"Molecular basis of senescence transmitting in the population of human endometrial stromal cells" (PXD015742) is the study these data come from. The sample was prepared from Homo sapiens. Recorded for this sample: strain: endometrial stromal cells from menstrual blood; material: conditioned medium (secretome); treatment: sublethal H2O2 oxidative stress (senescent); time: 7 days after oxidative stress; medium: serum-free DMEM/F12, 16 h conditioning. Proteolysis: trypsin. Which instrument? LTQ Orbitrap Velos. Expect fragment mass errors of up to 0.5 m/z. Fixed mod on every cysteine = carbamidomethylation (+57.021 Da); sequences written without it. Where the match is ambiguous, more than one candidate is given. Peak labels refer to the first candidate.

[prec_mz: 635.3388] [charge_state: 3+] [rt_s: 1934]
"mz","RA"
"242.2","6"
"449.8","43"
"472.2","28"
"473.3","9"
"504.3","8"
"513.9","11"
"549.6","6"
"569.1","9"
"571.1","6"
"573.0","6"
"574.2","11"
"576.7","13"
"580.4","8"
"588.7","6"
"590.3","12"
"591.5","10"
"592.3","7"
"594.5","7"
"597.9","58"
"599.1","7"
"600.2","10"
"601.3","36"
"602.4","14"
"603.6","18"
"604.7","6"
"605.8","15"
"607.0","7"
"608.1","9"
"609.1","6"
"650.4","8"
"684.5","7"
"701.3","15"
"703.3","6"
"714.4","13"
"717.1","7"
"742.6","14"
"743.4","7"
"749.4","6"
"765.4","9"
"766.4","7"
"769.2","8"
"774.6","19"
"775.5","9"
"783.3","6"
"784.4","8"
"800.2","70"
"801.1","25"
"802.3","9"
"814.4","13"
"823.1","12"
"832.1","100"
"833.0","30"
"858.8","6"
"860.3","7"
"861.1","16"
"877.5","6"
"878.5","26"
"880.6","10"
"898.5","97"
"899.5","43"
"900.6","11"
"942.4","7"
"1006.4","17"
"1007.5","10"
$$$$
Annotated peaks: 242.2 is b2, 449.8 is y8++, 472.2 is y4, 473.3 is y4 13C, 513.9 is y9++, 597.9 is y15+++, 601.3 is y5, 602.4 is y5 13C, 650.4 is y11++, 701.3 is y12++, 714.4 is y6, 765.4 is b6 or y13-H2O++, 774.6 is y13++, 783.3 is y7-H2O, 784.4 is y7-NH3, 832.1 is y14++, 860.3 is b7-H2O, 878.5 is b7, 898.5 is y8, 899.5 is y8 13C, 1006.4 is b8, 1007.5 is b8 13C
Peptide call: LKDM[Oxidation]TCLKPSIESPLR
P(correct): 0.99
Molecular formula: C81H142N22O26S2; Monoisotopic mass: 1902.9907 Da; Bond coverage: 10 of 15; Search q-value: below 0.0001; From protein: Matrix-remodeling-associated protein 5 (MXRA5, Q9NR99); Residues: 270-285; Taxon: Homo sapiens